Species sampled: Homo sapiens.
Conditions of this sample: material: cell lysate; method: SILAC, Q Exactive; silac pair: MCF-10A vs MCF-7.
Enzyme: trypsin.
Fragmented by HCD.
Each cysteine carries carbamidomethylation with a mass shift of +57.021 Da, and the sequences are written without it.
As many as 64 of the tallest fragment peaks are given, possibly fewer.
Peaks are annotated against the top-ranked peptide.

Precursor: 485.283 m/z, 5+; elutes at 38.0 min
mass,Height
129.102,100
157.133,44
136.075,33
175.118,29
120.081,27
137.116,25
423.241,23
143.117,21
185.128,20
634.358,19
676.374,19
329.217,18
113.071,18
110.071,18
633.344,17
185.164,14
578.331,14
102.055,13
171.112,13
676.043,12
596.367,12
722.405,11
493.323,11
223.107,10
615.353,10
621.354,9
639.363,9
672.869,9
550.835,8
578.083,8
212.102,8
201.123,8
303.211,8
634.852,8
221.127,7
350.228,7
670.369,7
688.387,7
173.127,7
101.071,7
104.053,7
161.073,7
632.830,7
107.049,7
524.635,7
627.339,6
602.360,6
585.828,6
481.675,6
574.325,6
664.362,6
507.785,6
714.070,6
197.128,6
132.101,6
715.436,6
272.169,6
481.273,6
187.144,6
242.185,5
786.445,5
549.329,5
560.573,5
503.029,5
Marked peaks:
- y1, 175.118
- y8²⁺, 493.323
- y8³⁺, 329.217
- y9²⁺, 550.835
- y10²⁺, 615.353
- y11²⁺, 672.869
- y12²⁺, 722.405
- y13²⁺, 786.445
- y13³⁺, 524.635
- y15³⁺, 633.344
- y16³⁺, 676.043
- b2, 185.128
- y11-NH3²⁺, 664.362
- a2, 157.133
- imm E, 102.055
- imm Y, 136.075
- y16³⁺+i, 676.374
Top candidate: LAVLKYYKVDEN[+0.9840]GKISRLRR (99%)
Modified residues: deamidation on N12; Molecular formula: C109H184N32O30; Monoisotopic mass: 2421.3856 Da; Matched intensity: 33%; Bonds covered: 10 of 19; Species: Homo sapiens; Neutral mass: 2421.379 Da; Order not shown by the fragments: L1-A2, V3-L4, G13-R19